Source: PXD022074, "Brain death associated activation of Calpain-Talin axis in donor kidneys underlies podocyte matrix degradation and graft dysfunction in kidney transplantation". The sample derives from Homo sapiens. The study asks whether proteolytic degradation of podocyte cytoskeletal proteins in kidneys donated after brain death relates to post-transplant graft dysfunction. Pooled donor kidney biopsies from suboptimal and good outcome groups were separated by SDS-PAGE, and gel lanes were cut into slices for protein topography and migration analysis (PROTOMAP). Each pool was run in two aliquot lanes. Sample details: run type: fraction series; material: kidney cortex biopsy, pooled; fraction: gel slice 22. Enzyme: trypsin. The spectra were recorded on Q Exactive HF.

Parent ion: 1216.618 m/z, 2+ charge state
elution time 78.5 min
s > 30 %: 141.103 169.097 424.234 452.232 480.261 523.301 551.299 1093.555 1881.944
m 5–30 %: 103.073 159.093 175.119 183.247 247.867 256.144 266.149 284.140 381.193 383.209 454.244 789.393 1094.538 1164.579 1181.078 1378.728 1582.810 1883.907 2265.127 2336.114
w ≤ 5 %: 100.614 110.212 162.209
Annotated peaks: 175.119 [y_1 +R], 1093.555 [y_10], 1164.579 [y_11 +A], 1378.728 [y_13 +TL], 1582.810 [y_15 +GF], 1881.944 [y_18 +PAM], 1181.078 [y_22²⁺], 169.097 [b_2 +AP], 266.149 [b_3 +P], 452.232 [b_4 +W], 551.299 [b_5 +V], 141.103 [a_2], 424.234 [a_4], 523.301 [a_5], 256.144 [int. PW-CO], 284.140 [int. PW], 381.193 [int. PPW], 383.209 [int. PWV], 454.244 [int. WVPA], 480.261 [int. PPWV], 159.093 [Imm-W]
Top hit: APPWVPAMGFTLAPSLGC(pam)FVGSR [speculative]
Observed mass: 2431.221 Da